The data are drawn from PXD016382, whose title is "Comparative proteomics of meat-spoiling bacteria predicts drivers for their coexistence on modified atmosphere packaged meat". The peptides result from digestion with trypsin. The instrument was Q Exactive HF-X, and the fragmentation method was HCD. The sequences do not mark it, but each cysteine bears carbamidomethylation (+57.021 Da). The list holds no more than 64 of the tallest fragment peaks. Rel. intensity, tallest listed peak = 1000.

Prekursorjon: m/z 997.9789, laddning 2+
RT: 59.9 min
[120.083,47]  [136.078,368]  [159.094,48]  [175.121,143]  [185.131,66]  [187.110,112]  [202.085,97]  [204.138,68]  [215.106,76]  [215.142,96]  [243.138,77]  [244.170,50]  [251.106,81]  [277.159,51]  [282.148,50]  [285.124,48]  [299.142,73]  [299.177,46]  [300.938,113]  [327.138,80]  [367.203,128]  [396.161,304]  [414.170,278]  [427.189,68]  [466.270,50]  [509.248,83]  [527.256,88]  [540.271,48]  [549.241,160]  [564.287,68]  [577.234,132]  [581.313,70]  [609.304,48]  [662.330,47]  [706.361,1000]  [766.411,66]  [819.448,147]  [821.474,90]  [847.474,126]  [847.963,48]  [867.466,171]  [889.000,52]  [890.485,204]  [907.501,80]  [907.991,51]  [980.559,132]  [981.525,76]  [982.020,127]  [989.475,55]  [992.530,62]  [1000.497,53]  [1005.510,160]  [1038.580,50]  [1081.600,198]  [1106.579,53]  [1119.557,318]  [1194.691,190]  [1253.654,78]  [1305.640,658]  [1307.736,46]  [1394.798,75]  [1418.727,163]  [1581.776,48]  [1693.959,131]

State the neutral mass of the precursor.
1993.943 Da, i.e. (m/z − 1.00728) × 2.

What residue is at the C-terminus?
Arginine, symbol R.

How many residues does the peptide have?
Its length is 16 residues.

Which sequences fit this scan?
1. YSYYIWNDAIPSAFER [secure]

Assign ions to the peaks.
  706.361 y6
  1305.640 y11
  136.078 Y immonium
  1119.557 y10
  396.161 b3-H2O
  414.170 b3
  890.485 y8
  1418.727 y12
  549.241 a4
  1005.510 y9
  819.448 y7
  175.121 y1
  577.234 b4
  527.256 internal-SYYI
  251.106 b2
  327.138 internal-YY
  299.142 internal-YY-CO
  185.131 internal-AI
  989.475 parent-NH3^2
  277.159 internal-YI
  609.304 y5
  1581.776 y13
  159.094 W immonium
  120.083 F immonium
Likely co-fragmented peptide: NSTPTTSLLTITSNVVYGK (2+), giving b2 202.085, y2 204.138, y3 367.203, y4 466.270, y8 867.466, y9 980.559, y10 1081.600, y11 1194.691, y13 1394.798, y16 1693.959